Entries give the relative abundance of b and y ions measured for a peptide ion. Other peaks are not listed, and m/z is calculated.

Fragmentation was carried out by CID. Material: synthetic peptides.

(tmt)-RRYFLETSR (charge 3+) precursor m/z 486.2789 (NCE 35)
641.859 = 100.0 (b(8)++)
547.819 = 59.4 (b(6)++)
175.119 = 48.4 (y(1)+)
605.325 = 48.4 (y(5)+)
458.232 = 45.3 (y(7)++)
363.199 = 40.6 (y(3)+)
536.283 = 31.2 (y(8)++)
386.271 = 21.9 (b(1)+)
426.756 = 21.9 (b(4)++)
915.457 = 18.8 (y(7)+)
271.690 = 14.1 (b(2)++)
492.241 = 12.5 (y(4)+)
752.394 = 12.5 (y(6)+)
598.343 = 7.8 (b(7)++)
262.151 = 6.2 (y(2)+)
303.166 = 6.2 (y(5)++)
353.222 = 6.2 (b(3)++)
542.372 = 6.2 (b(2)+)
376.701 = 3.1 (y(6)++)
193.639 = 1.6 (b(1)++)
246.624 = 1.6 (y(4)++)

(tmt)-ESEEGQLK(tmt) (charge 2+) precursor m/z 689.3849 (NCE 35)
674.440 = 100.0 (y(4)+)
1019.557 = 78.0 (y(7)+)
575.287 = 65.0 (b(3)+)
889.410 = 63.0 (b(6)+)
376.276 = 62.0 (y(1)+)
704.330 = 62.0 (b(4)+)
803.482 = 55.0 (y(5)+)
1002.494 = 45.0 (b(7)+)
359.213 = 44.0 (b(1)+)
489.360 = 39.0 (y(2)+)
446.245 = 19.0 (b(2)+)
761.352 = 18.0 (b(5)+)
932.525 = 17.0 (y(6)+)
617.418 = 11.0 (y(3)+)
510.282 = 2.0 (y(7)++)
402.245 = 1.0 (y(5)++)

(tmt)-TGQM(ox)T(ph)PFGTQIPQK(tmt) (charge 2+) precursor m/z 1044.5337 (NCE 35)
1244.720 = 100.0 (y(9)+)
601.387 = 78.0 (y(3)+)
941.400 = 35.0 (b(6)+)
1000.599 = 32.0 (y(7)+)
786.888 = 26.0 (y(11)++)
1487.680 = 21.0 (b(11)+)
376.276 = 13.0 (y(1)+)
943.577 = 11.0 (y(6)+)
842.530 = 10.0 (y(5)+)
844.347 = 9.0 (b(5)+)
714.471 = 8.0 (y(4)+)
516.298 = 5.0 (b(3)+)
1374.596 = 5.0 (b(10)+)
663.333 = 4.0 (b(4)+)
1088.469 = 4.0 (b(7)+)
1246.538 = 4.0 (b(9)+)
879.428 = 3.0 (y(13)++)
1712.792 = 3.0 (b(13)+)
388.239 = 2.0 (b(2)+)
713.371 = 2.0 (y(10)++)
850.918 = 2.0 (y(12)++)
1145.490 = 2.0 (b(8)+)
504.334 = 1.0 (y(2)+)
1147.667 = 1.0 (y(8)+)
1572.769 = 1.0 (y(11)+)

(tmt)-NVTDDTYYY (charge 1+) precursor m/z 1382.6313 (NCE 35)
1201.557 = 100.0 (b(8)+)
1038.494 = 73.0 (b(7)+)
774.383 = 71.0 (b(5)+)
659.356 = 43.0 (b(4)+)
875.431 = 31.0 (b(6)+)
443.282 = 7.0 (b(2)+)
544.329 = 6.0 (b(3)+)
1039.426 = 3.0 (y(8)+)

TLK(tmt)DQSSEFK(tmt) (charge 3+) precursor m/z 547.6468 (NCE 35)
523.344 = 100.0 (y(2)+)
376.276 = 56.0 (y(1)+)
739.419 = 42.0 (y(4)+)
535.272 = 40.0 (y(7)++)
652.387 = 37.0 (y(3)+)
826.451 = 34.0 (y(5)+)
713.901 = 31.0 (y(8)++)
408.245 = 29.0 (b(5)++)
559.798 = 28.0 (b(8)++)
633.332 = 25.0 (b(9)++)
477.758 = 24.0 (y(6)++)
451.761 = 20.0 (b(6)++)
495.277 = 17.0 (b(7)++)
572.397 = 13.0 (b(3)+)
687.424 = 13.0 (b(4)+)
344.216 = 9.0 (b(4)++)
413.729 = 8.0 (y(5)++)
370.213 = 7.0 (y(4)++)
815.482 = 7.0 (b(5)+)
215.139 = 3.0 (b(2)+)
286.702 = 3.0 (b(3)++)
770.443 = 3.0 (y(9)++)
902.514 = 3.0 (b(6)+)
326.697 = 2.0 (y(3)++)
262.176 = 1.0 (y(2)++)

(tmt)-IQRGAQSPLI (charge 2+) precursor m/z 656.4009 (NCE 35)
590.854 = 100.0 (b(9)++)
534.312 = 23.0 (b(8)++)
970.563 = 21.0 (b(7)+)
485.785 = 18.0 (b(7)++)
471.313 = 14.0 (b(2)+)
442.269 = 13.0 (b(6)++)
883.531 = 12.0 (b(6)+)
628.366 = 10.0 (y(6)+)
342.239 = 9.0 (y(3)+)
969.548 = 9.0 (y(9)+)
343.254 = 7.0 (b(1)+)
627.414 = 7.0 (b(3)+)
755.473 = 6.0 (b(5)+)
429.271 = 4.0 (y(4)+)
841.489 = 3.0 (y(8)+)
378.240 = 2.0 (b(5)++)
557.329 = 2.0 (y(5)+)
245.186 = 1.0 (y(2)+)
684.435 = 1.0 (b(4)+)
1180.700 = 1.0 (b(9)+)